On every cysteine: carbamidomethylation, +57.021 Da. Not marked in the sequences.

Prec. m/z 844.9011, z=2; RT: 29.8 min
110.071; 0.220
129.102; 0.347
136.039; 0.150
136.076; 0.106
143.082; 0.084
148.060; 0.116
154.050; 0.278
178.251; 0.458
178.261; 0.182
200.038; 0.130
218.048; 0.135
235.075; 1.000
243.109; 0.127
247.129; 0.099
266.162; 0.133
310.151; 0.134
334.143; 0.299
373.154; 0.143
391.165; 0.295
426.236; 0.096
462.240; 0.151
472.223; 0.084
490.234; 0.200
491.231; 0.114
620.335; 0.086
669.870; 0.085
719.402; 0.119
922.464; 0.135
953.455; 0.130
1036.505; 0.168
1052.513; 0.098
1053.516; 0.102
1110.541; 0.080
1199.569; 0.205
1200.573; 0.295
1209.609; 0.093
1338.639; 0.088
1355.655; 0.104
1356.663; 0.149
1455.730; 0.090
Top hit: SM(+15.99)VGVYNGKTFNQVE 0.99
Modifications: oxidation on M2
Theoretical neutral mass: 1687.7876 Da
From protein: Small ribosomal subunit protein uS19 (RPS15, P62841)
Position in protein: 92-106
Observed mass: 1687.788 Da
Termini: one end was not made by the enzyme
Order taken from the database: S1-M2, G8-F11, N12-Q13
Annotated peaks: 136.08 -> immonium Y | 148.06 -> y1 | 235.08 -> b2 | 243.11 -> NQ internal | 247.13 -> y2 | 334.14 -> b3 | 373.15 -> b4-H2O | 391.17 -> b4 | 426.24 -> b5-CH4SO | 462.24 -> a5 | 472.22 -> b5-H2O | 490.23 -> b5 | 922.46 -> y8 | 1036.51 -> y9 | 1199.57 -> y10 | 1200.57 -> b11 | 1338.64 -> y12-NH3 | 1355.66 -> y12 | 1356.66 -> y12 isotope

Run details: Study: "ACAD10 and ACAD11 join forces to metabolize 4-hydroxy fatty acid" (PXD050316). In terms of species, the sample is from Homo sapiens. The peptides come from proteins digested with Glu-C. Instrument: Orbitrap Fusion Lumos (fragmentation by HCD).